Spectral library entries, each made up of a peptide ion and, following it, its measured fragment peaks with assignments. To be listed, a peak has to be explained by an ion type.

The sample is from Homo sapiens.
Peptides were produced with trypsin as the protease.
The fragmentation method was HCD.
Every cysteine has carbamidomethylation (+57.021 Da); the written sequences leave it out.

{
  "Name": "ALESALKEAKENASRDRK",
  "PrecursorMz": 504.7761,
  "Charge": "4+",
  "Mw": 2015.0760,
  "peaks": [[102.055,9,"imm(E)"],[129.103,84,"y1-H2O"],[130.087,7,"y1-NH3"],[147.113,11,"y1"],[157.134,100,"a2"],[185.129,36,"b2"],[539.301,8,"y14+++"],[568.312,46,"y15+++"],[579.300,10,"y10-NH3++"],[587.819,16,"y10++"],[611.326,88,"y16+++"],[649.020,15,"y17+++"],[652.339,36,"y11++"],[716.387,22,"y12++"],[772.926,8,"y13++"]]
}
Reliability: confident, 99%

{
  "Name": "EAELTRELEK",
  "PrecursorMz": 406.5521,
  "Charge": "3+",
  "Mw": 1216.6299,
  "peaks": [[102.056,54,"a1"],[129.103,60,"y1-H2O"],[130.087,52,"y1-NH3"],[147.113,75,"y1"],[173.093,23,"a2"],[183.077,48,"b2-H2O"],[197.129,21,"internal-LT-H2O"],[201.088,9,"b2"],[215.140,14,"internal-LT"],[258.145,20,"y2-H2O"],[276.156,11,"y2"],[312.120,13,"b3-H2O"],[337.696,22,"y5++"],[379.215,12,"y6-H2O++"],[387.200,5,"internal-TRE"],[388.220,100,"y6++"],[389.241,6,"y3"],[435.756,9,"y7-H2O++"],[444.763,92,"y7++"],[509.285,45,"y8++"],[544.802,8,"y9++"],[545.303,8,"y9++ 13C"],[775.436,10,"y6"]]
}
Reliability: confident, 99%